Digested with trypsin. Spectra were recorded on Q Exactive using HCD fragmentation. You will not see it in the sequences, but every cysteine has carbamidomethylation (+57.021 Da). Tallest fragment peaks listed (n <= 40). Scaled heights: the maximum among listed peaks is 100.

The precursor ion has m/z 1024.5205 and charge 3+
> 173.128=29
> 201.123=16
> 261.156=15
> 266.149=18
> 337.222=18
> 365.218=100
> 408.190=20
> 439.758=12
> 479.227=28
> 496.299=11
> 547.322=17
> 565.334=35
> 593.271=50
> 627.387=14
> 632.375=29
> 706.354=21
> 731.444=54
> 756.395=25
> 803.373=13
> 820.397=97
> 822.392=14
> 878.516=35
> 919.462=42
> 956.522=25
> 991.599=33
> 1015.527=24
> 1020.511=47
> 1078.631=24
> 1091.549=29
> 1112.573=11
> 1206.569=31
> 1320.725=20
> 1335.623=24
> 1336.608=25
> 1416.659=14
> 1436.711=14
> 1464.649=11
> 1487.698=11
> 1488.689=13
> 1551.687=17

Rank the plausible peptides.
{"TVPPAVPGIVFLSGGQSEEDATVNLNAM(+15.99)NK": "99%"}

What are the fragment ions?
| m/z | ion |
|---|---|
| 173.128 | a2 |
| 201.123 | b2 |
| 261.156 | y2 |
| 266.149 | int. PPA |
| 365.218 | int. VPPA |
| 408.190 | y3 |
| 479.227 | y4 |
| 547.322 | b6-H2O |
| 565.334 | b6 |
| 593.271 | y5 |
| 627.387 | int. PGIVFL |
| 706.354 | y6 |
| 756.395 | y7-CH4SO |
| 803.373 | y7-NH3 |
| 820.397 | y7 |
| 919.462 | y8 |
| 1020.511 | y9 |
| 1078.631 | b11 |
| 1091.549 | y10 |
| 1206.569 | y11 |
| 1335.623 | y12 |
| 1464.649 | y13 |
| 1487.698 | y14-CH4SO |
| 1488.689 | y14-CH4SO isotope |
| 1551.687 | y14 |

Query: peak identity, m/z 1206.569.
m/z 1206.569 is identified as y11, representing the last 11 residues (DATVNLNAMNK), charge 1+.